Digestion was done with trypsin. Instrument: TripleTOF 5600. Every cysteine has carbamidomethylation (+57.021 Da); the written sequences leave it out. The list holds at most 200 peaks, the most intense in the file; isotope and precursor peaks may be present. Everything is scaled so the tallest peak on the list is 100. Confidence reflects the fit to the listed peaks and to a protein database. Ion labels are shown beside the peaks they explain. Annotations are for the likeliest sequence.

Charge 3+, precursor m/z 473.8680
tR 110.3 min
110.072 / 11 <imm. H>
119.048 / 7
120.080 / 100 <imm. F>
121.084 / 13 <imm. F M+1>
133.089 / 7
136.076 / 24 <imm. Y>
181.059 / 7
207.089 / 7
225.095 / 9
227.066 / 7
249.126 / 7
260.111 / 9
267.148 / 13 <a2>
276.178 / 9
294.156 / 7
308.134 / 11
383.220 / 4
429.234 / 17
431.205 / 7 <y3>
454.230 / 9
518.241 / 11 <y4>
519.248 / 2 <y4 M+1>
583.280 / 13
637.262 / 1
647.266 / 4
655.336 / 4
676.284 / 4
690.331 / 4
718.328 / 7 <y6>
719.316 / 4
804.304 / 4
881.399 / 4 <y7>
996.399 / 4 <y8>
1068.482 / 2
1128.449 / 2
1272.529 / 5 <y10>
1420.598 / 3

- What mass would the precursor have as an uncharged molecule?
  1418.582 Da, found by subtracting 1.00728 from the m/z and multiplying the difference by 3.

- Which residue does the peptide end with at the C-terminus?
  Residue: lysine (K).

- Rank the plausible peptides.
  FFEDYAESHM[Oxidation]K
Confidence: 0.99